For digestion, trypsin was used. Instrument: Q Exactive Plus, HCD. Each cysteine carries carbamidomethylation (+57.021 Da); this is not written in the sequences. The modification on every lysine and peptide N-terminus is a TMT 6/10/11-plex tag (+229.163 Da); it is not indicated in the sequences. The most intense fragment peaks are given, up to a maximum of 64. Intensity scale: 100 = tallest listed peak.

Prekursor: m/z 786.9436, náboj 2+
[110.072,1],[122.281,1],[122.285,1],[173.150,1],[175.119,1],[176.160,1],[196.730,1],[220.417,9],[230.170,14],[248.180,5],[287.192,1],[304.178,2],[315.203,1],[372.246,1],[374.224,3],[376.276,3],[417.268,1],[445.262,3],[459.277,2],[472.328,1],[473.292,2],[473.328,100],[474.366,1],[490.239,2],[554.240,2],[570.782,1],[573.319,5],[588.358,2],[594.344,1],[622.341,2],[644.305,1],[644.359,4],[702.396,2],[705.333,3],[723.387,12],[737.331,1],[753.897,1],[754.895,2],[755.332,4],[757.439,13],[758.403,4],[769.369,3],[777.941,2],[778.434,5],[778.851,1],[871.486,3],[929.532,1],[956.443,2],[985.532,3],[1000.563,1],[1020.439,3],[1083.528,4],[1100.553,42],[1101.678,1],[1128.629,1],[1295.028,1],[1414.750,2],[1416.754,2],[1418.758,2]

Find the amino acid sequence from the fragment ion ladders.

With m/z 786.9436 and charge 2+, the precursor has a neutral mass of 1571.873 Da.

Series: y; read from: C-terminus; start: water plus a proton (19.018):
y1 376.276: +357.258 = K(+229.16)
y2 473.328: +97.052 = P
y3 588.358: +115.030 = D
y4 702.396: +114.038 = N
y6 929.532: +227.136 = possibly A + R, or L/I + N, or Q + V (order not shown)
y7 1000.563: +71.031 = A
y8 1128.629: +128.066 = Q
Delta mass, final y ion to intact peptide (MH+): 444.25 = possibly N + T, or Q + S, after taking off the terminal +229.16 (order not shown)

b ladder (N-terminus first), start = proton (1.007):
b1 287.192: +286.185 = G with the terminal +229.16
b2 374.224: +87.032 = S
b3 445.262: +71.038 = A
b4 573.319: +128.057 = Q
b5 644.359: +71.040 = A
b6 758.403: +114.044 = N
b7 871.486: +113.083 = L/I
b8 985.532: +114.046 = N
b9 1100.553: +115.021 = D
Step from the last b ion to MH+ less water: 454.32 = possibly K(+229.16) + P (order not shown)

The assignment is GSAQANINDPK, and calculation gives its mass as 1571.867 Da. The mass differences alone cannot distinguish L from I.

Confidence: 99%
Assignments:
473.328: y2
1100.553: b9
230.170: intact tag
778.434: parent-NH3(2+)
573.319: b4
1083.528: b9-NH3
758.403: b6
644.359: b5
871.486: b7
445.262: b3
376.276: y1
374.224: b2
985.532: b8
702.396: y4
588.358: y3
777.941: parent-H2O(2+)
287.192: b1
417.268: a3
1000.563: y7
929.532: y6
1128.629: y8